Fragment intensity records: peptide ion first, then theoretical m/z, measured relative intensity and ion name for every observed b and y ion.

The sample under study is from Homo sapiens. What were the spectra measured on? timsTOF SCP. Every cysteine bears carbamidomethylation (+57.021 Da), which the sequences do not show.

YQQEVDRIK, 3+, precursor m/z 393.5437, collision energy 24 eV
292.129	558 "b2"
416.298	486 "y3"
420.188	942 "b3"
508.280	747 "y8^2"
531.325	1000 "y4"
630.393	638 "y5"
759.436	630 "y6"
919.427	304 "b7"

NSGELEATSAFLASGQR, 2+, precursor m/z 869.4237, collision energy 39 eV
388.146	764 "b4"
447.231	327 "y4"
501.230	563 "b5"
518.268	800 "y5"
631.352	1000 "y6"
701.310	818 "b7"
778.421	291 "y7"
849.458	673 "y8"
936.490	582 "y9"
960.427	436 "b10"
1108.575	555 "y11"
1237.617	236 "y12"

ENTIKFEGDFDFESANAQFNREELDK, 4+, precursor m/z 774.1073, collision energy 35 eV
345.140	773 "b3"
375.224	792 "y3"
458.225	357 "b4"
504.266	825 "y4"
517.743	1000 "b9^2"
586.320	312 "b5"
589.794	941 "y9^2"
648.791	162 "b11^2"
682.334	624 "y11^2"
717.852	701 "y12^2"
733.388	474 "b6"
761.368	520 "y13^2"
789.410	123 "y6"
825.890	520 "y14^2"
862.430	747 "b7"
899.424	539 "y15^2"
903.453	351 "y7"
919.452	299 "b8"
956.937	675 "y16^2"
1022.450	506 "b18^2"
1034.479	493 "b9"
1050.521	396 "y8"
1181.547	318 "b10"
1254.551	643 "y21^2"
1296.574	318 "b11"

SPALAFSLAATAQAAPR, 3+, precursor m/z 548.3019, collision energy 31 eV
272.172	409 "y2"
343.209	418 "y3"
369.213	289 "b4"
414.246	936 "y4"
440.250	82 "b5"
542.305	1000 "y5"
587.319	561 "b6"
602.328	371 "y12^2"
613.342	513 "y6"
674.351	328 "b7"
714.389	276 "y7"
785.426	315 "y8"
787.435	332 "b8"
856.464	521 "y9"
858.472	293 "b9"
969.548	466 "y10"
1056.580	427 "y11"

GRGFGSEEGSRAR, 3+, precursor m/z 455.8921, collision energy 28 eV
214.130	441 "b2"
273.659	881 "y5^2"
338.180	119 "y6^2"
402.257	226 "y3"
402.702	587 "y7^2"
410.683	576 "b8^2"
418.220	508 "b4"
474.728	695 "y9^2"
475.241	763 "b5"
546.311	796 "y5"
548.263	616 "y10^2"
560.760	780 "b11^2"
562.273	305 "b6"
576.773	1000 "y11^2"
596.279	102 "b12^2"
675.353	328 "y6"
691.316	401 "b7"
820.358	497 "b8"
964.412	56 "b10"

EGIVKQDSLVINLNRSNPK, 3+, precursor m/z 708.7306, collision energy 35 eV
244.166	503 "y2"
300.155	535 "b3"
358.208	745 "y3"
399.224	580 "b4"
414.738	280 "y7^2"
429.222	834 "b8^2"
445.241	382 "y4"
471.759	599 "y8^2"
485.764	962 "b9^2"
528.301	650 "y9^2"
577.836	1000 "y10^2"
591.840	478 "b11^2"
655.377	478 "b6"
677.894	439 "y12^2"
715.385	293 "y6"
735.407	688 "y13^2"
770.404	847 "b7"
799.436	408 "y14^2"
857.436	478 "b8"
863.484	535 "y15^2"
913.018	338 "y16^2"
941.013	809 "b17^2"
942.512	478 "y8"
970.520	401 "b9"
1055.596	338 "y9"
1069.589	930 "b10"
1154.664	726 "y10"

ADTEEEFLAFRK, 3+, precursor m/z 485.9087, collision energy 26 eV
288.119	755 "b3"
303.214	763 "y2"
391.240	800 "y6^2"
417.162	622 "b4"
450.282	607 "y3"
455.761	563 "y7^2"
520.282	1000 "y8^2"
521.319	808 "y4"
584.803	763 "y9^2"
634.404	600 "y5"
635.327	755 "y10^2"
675.247	704 "b6"
692.841	771 "y11^2"
781.472	941 "y6"
910.515	667 "y7"
1039.557	385 "y8"
1168.600	622 "y9"

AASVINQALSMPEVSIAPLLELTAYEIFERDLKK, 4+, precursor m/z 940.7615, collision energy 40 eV
329.182	1000 "b4"
388.292	588 "y3"
442.266	696 "b5"
556.309	272 "b6"
684.367	576 "b7"
706.383	335 "y11^2"
755.405	468 "b8"
955.521	133 "b10"
1039.580	481 "y17^2"
1075.099	595 "y18^2"
1175.157	424 "y20^2"
1224.691	633 "y21^2"
1312.657	203 "b13"

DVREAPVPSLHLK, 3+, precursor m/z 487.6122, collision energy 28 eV
334.672	523 "b6^2"
347.716	1000 "y6^2"
397.256	257 "y3"
500.246	660 "b4"
571.283	879 "b5"
597.372	523 "y5"
694.425	414 "y6"
767.405	309 "b7"

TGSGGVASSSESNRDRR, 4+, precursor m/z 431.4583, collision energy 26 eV
331.220	522 "y2"
459.220	385 "b6"
510.252	460 "y8^2"
553.768	1000 "y9^2"
597.284	727 "y10^2"
632.803	702 "y11^2"
739.359	665 "y14^2"
774.854	56 "b16^2"

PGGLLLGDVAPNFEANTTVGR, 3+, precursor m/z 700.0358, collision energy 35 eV
212.103	277 "b3"
325.187	900 "b4"
331.209	187 "y3"
424.217	406 "y8^2"
432.257	303 "y4"
438.271	629 "b5"
497.751	229 "y9^2"
533.304	206 "y5"
551.355	597 "b6"
603.299	826 "y11^2"
608.377	339 "b7"
638.818	423 "y12^2"
647.347	374 "y6"
718.384	548 "y7"
723.404	419 "b8"
822.472	223 "b9"
847.427	397 "y8"
893.509	1000 "b10"
944.002	329 "y18^2"
994.495	181 "y9"
1104.605	268 "b12"
1108.538	213 "y10"
1205.591	368 "y11"

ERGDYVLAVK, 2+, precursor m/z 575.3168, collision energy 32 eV
246.181	347 "y2"
286.151	454 "b2"
317.218	266 "y3"
430.302	401 "y4"
458.199	436 "b4"
529.371	326 "y5"
621.263	468 "b5"
692.434	199 "y6"
720.331	589 "b6"
807.461	238 "y7"
833.415	901 "b7"
864.483	142 "y8"
904.452	1000 "b8"
1003.521	202 "b9"

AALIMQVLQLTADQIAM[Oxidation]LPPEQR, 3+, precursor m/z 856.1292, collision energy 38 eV
256.166	151 "b3"
303.178	15 "y2"
313.666	178 "y5^2"
369.250	146 "b4"
370.208	143 "y6^2"
443.726	160 "y7^2"
479.245	193 "y8^2"
500.290	102 "b5"
529.273	115 "y4"
535.787	155 "y9^2"
599.816	165 "y10^2"
626.326	1000 "y5"
628.349	107 "b6"
657.330	131 "y11^2"
727.417	125 "b7"
739.410	118 "y6"
743.372	50 "y13^2"
799.914	85 "y14^2"
840.501	75 "b8"
886.445	105 "y7"
957.482	130 "y8"
968.560	118 "b9"
970.020	354 "y17^2"
1034.049	165 "y18^2"
1070.566	116 "y9"
1081.644	156 "b10"
1198.625	166 "y10"
1368.755	50 "b13"

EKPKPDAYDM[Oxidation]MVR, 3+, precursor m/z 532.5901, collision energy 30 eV
274.187	497 "y2"
405.228	586 "y3"
415.680	1000 "y6^2"
522.753	669 "b9^2"
552.263	648 "y4"
557.239	552 "y9^2"
621.286	896 "y10^2"
667.290	883 "y5"
669.813	766 "y11^2"
695.372	524 "b6"
733.860	945 "y12^2"
830.354	704 "y6"
901.391	855 "y7"
929.473	490 "b8"
1016.418	469 "y8"
1113.470	427 "y9"
1338.618	138 "y11"